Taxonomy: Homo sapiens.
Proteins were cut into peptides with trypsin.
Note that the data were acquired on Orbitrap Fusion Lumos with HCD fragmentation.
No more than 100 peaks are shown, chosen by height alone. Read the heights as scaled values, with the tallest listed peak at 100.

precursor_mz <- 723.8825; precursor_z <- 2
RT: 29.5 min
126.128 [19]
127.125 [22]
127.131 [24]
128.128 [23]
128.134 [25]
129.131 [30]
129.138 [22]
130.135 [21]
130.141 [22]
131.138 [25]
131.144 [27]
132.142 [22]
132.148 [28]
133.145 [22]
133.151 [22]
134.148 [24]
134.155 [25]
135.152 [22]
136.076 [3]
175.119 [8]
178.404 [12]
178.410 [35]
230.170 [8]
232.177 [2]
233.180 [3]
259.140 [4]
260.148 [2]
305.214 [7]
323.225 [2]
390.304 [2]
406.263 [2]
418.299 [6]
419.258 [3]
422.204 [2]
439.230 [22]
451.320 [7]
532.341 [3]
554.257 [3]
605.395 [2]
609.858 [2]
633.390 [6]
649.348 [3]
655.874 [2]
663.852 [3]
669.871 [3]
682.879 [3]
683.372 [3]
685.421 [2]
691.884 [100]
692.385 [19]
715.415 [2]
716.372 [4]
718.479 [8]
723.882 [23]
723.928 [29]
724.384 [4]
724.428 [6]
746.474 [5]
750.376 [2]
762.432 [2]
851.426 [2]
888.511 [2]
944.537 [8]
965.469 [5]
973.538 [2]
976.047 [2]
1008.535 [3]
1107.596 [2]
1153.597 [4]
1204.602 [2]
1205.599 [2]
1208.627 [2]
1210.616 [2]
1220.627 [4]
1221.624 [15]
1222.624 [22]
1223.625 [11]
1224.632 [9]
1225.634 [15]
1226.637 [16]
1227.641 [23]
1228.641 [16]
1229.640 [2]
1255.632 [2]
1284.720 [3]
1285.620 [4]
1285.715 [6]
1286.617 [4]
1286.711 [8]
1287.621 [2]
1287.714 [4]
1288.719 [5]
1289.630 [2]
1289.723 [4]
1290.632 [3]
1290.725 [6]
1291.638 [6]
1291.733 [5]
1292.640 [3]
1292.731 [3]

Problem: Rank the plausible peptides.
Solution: (tmtpro)-LNTIM(ox)DYTR
How sure: 0.99

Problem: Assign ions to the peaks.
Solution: 126.13 is tag reporter; 127.13 is tag reporter; 127.13 is tag reporter; 128.13 is tag reporter; 128.13 is tag reporter; 129.13 is tag reporter; 129.14 is tag reporter; 130.14 is tag reporter; 130.14 is tag reporter; 131.14 is tag reporter; 131.14 is tag reporter; 132.14 is tag reporter; 132.15 is tag reporter; 133.15 is tag reporter; 133.15 is tag reporter; 134.15 is tag reporter; 134.16 is tag reporter; 135.15 is tag reporter; 136.08 is immonium Y; 175.12 is y1; 259.14 is y2-NH3; 305.21 is tag ion; 390.30 is a1; 418.30 is b1; 422.20 is y3-NH3; 439.23 is y3; 532.34 is b2; 554.26 is y4; 605.40 is a3; 633.39 is b3; 691.88 is precursor-CH4SO²⁺; 692.39 is precursor-CH4SO²⁺ 13C; 718.48 is a4; 723.88 is precursor²⁺; 724.38 is precursor²⁺ 13C; 746.47 is b4; 750.38 is y6-CH4SO; 851.43 is y7-CH4SO; 944.54 is b6-CH4SO; 965.47 is y8-CH4SO; 1008.54 is b6; 1107.60 is b7-CH4SO; 1153.60 is b7-H2O